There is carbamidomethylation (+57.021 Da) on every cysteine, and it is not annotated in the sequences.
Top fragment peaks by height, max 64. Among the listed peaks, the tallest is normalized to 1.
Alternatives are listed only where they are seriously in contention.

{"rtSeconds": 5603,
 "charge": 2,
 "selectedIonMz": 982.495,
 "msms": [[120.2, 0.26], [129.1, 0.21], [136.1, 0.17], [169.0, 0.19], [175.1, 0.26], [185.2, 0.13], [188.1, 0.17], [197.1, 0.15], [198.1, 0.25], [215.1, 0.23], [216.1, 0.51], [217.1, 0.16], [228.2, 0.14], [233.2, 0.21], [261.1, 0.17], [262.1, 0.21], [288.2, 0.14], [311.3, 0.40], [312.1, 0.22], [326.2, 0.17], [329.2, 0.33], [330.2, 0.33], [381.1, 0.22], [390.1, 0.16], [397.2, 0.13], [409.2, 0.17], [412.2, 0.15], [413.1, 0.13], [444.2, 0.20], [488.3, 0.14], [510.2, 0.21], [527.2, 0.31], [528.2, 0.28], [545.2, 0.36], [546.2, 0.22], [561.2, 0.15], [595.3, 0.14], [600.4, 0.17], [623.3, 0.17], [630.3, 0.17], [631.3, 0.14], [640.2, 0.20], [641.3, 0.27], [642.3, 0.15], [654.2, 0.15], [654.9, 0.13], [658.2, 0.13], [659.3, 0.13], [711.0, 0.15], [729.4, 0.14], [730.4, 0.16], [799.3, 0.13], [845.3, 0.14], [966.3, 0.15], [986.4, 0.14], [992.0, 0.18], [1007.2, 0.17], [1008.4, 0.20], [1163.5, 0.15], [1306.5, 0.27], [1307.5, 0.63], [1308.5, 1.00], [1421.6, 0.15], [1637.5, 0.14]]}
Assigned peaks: y1 175.1; y2 288.2; y5 600.4; y6 729.4; y11 1306.5; y11++ 654.2; b2 216.1; b3 329.2; b5 545.2; b6 658.2; b2-H2O 198.1; b3-H2O 311.3; b4-H2O 412.2; b5-H2O 527.2; b6-H2O 640.2; b6-NH3 641.3; a2 188.1; a6 630.3; Y immonium 136.1; b6-NH3 isotope 642.3
Proposed sequence: NTITDLPAMYDELAQIR
How sure: 99%
Mods: none
Molecular formula: C85H138N22O29S
Calculated mass: 1962.9721 Da
Neutral mass: 1962.975 Da
Residues the ladder does not order: N1-T2, T4-D5, P7-D11, L13-Q15

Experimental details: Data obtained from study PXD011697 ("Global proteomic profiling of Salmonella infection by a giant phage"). The biological material was derived from Salmonella phage SPN3US. Experimental condition: material: cells; medium: M9CA medium with glucose. The proteins had been digested by trypsin. MS used: Orbitrap Fusion Lumos. Expect fragment mass errors of up to 0.5 m/z.